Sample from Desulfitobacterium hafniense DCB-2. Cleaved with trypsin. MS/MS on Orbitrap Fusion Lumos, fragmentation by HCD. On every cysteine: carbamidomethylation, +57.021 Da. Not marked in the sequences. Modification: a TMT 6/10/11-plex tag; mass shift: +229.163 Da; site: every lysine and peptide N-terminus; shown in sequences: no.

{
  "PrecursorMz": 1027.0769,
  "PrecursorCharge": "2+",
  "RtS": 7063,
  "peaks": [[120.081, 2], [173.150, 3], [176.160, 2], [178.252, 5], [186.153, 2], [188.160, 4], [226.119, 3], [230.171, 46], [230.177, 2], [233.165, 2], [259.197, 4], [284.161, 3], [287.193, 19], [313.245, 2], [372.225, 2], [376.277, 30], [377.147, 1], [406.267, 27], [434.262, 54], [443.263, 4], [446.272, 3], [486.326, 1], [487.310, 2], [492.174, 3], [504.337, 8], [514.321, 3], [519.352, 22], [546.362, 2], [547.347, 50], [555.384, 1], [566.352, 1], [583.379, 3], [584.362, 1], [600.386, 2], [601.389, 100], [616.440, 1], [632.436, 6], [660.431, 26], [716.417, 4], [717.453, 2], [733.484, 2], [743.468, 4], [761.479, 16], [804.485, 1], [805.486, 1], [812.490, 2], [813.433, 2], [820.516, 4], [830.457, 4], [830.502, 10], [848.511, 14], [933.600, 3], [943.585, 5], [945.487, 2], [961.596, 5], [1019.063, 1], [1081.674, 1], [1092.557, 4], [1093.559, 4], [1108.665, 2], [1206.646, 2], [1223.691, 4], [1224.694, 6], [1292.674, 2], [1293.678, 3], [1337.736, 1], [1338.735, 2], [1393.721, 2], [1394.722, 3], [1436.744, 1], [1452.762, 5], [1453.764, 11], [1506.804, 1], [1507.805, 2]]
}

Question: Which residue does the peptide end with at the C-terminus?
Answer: Residue: lysine (K).

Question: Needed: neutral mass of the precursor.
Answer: Result 2052.139 Da; calc: (m/z − 1.00728) × 2.

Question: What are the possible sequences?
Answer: GFIITSIFDNDPQK (secure)

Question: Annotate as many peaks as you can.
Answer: F immonium = 120.081, int(PQ) = 226.119, cleaved tag = 230.171, a1 = 259.197, b1 = 287.193, y1 = 376.277, int(FDN) = 377.147, a2 = 406.267, b2 = 434.262, y2-18 = 486.326, y2-17 = 487.310, int(FDND) = 492.174, y2 = 504.337, a3 = 519.352, b3 = 547.347, y3-18 = 583.379, y3-17 = 584.362, y3 = 601.389, a4 = 632.436, b4 = 660.431, y4 = 716.417, a5 = 733.484, b5-18 = 743.468, b5 = 761.479, y5-17 = 813.433, a6 = 820.516, y5 = 830.457, b6-18 = 830.502, b6 = 848.511, a7 = 933.600, b7-18 = 943.585, y6 = 945.487, b7 = 961.596, y7 = 1092.557, y7 iso1 = 1093.559, b8 = 1108.665, b9 = 1223.691, b9 iso1 = 1224.694, y9 = 1292.674, b10 = 1337.736, y10 = 1393.721, y10 iso1 = 1394.722, b11 = 1452.762, y11 = 1506.804

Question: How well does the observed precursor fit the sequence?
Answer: Using the theoretical m/z of 1027.0721, one obtains an error of +4.6 ppm.